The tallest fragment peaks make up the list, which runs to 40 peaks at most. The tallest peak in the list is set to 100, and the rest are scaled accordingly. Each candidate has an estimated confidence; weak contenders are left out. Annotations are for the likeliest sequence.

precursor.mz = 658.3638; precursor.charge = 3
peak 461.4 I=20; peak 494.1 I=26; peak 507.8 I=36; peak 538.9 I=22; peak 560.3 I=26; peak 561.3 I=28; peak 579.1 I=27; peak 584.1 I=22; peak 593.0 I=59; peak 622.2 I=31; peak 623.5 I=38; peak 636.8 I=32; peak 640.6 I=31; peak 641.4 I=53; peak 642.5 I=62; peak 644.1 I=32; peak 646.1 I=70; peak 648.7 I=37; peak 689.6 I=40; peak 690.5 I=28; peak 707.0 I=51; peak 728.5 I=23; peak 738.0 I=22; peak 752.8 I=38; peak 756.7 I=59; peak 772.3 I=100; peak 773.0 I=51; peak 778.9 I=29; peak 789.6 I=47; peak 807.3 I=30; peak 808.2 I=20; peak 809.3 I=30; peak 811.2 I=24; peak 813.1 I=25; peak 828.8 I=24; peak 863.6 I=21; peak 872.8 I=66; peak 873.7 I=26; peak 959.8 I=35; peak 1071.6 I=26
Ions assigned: y5 = 561.3 | y7 +VE = 789.6 | y9 +GI = 959.8 | y14(2+) = 778.9 | y15(2+) +V = 828.8 | b9(2+) = 507.8 | b10 +G = 1071.6 | b11(2+) +I = 593.0 | b12(2+) +V = 642.5 | b13(2+) +E = 707.0 | b14(2+) +V = 756.7 | b15(2+) +I = 813.1 | b11-H2O(2+) = 584.1
ID: FGLVFDHVVGIVEVIN(deam)SK, 85%; or none of these, 15%
PTMs: deamidation on N16 | Formula: C93H145N21O26 | Calculated mass: 1972.0670 Da | Precursor mass error: +1.3 ppm | Explained intensity: 34% | Source protein: Adenylyl cyclase-associated protein 2 (Cap2, Q9CYT6) | Protein positions: 380-397 | Observed mass: 1972.070 Da | Residues whose order the peaks leave open: F1-L3, F5-V9, N16-K18

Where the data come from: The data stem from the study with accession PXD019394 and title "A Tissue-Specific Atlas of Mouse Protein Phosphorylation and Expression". Source species: Mus musculus. Recorded for this sample: run type: fraction series; material: brain; extract: whole proteome, in-gel tryptic digest; fraction: 7. Proteolytic enzyme: trypsin. How were the spectra acquired? On LTQ Orbitrap, using CID. Fragments were measured at unit resolution, so match them within 0.5 m/z.